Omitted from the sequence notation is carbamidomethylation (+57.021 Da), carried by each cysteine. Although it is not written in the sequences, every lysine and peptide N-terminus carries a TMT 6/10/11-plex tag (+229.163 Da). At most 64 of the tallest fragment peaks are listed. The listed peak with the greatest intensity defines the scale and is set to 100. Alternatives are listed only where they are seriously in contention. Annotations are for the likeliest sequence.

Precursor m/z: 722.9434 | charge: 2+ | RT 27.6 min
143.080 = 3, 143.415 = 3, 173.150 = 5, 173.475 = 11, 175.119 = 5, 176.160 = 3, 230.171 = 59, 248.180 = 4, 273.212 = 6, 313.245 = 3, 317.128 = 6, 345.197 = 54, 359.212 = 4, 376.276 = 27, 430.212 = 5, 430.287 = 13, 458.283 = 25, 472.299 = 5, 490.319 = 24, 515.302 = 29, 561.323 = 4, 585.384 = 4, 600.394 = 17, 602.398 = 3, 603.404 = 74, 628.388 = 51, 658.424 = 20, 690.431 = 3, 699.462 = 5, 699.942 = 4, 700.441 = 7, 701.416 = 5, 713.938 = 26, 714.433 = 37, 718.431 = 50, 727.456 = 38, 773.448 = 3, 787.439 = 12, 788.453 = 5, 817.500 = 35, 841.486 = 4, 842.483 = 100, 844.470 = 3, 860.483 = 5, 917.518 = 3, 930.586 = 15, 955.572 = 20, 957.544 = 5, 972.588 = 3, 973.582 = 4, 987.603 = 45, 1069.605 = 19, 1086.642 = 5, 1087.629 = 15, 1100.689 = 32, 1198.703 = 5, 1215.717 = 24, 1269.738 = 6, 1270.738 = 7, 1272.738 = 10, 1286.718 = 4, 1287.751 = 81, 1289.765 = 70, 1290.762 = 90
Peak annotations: 376.276 -> y1, 490.319 -> y2, 603.404 -> y3, 718.431 -> y4, 817.500 -> y5, 930.586 -> y6, 987.603 -> y7, 1100.689 -> y8, 345.197 -> b1, 458.283 -> b2, 515.302 -> b3, 628.388 -> b4, 727.456 -> b5, 842.483 -> b6, 955.572 -> b7, 1069.605 -> b8, 430.287 -> a2, 600.394 -> a4, 699.462 -> a5, 713.938 -> prec-H2O²⁺, 714.433 -> prec-NH3²⁺, 230.171 -> tag ion
Peptide: DLGLVDLNK (confidence 0.99)
Elemental formula: C59[13C]8H115N13[15N]2O19
Calculated mass: 1443.8703 Da
Precursor error: +1.4 ppm
Intensity explained: 62%
Cleavages seen: 8 of 8
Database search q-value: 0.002

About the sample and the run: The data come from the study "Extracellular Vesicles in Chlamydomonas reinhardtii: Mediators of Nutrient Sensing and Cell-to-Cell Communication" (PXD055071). The sample was obtained from Chlamydomonas reinhardtii. Sample conditions: material: extracellular vesicles from culture medium. Digestion of the proteins employed trypsin. Measured on Orbitrap Fusion (HCD).